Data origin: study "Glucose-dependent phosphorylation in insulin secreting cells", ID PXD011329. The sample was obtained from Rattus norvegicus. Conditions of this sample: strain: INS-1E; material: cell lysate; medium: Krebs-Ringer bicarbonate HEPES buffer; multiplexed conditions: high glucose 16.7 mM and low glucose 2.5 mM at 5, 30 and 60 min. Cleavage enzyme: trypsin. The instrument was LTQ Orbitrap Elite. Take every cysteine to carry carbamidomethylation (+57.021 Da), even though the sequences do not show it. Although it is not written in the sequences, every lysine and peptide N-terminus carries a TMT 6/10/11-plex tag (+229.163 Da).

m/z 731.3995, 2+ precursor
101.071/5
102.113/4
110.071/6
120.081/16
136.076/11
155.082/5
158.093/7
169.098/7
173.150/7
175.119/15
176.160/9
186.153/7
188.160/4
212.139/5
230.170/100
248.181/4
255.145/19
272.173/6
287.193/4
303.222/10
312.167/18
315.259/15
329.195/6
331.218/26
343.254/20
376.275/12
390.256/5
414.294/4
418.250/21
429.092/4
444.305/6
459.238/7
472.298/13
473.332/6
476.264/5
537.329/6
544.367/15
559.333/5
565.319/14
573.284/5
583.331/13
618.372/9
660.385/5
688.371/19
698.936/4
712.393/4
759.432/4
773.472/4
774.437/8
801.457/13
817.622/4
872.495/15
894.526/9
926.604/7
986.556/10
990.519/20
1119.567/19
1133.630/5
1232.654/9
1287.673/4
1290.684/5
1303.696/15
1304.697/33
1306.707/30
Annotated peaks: 175.119 y1; 272.173 y2; 329.195 y3; 476.264 y4; 774.437 y7; 990.519 y9; 343.254 b1; 472.298 b2; 559.333 b3; 688.371 b4; 801.457 b5; 872.495 b6; 1287.673 b10; 158.093 y1-NH3; 255.145 y2-NH3; 312.167 y3-NH3; 459.238 y4-NH3; 573.284 y5-NH3; 315.259 a1; 444.305 a2; 120.081 F immonium; 230.170 intact tag
Suggested sequence: LESELANFGPR (near certain)
Modifications: only the fixed ones
Chemical formula: C62[13C]4H105N16[15N]O20
Calculated mass: 1460.7826 Da
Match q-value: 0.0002
Order taken from the database: none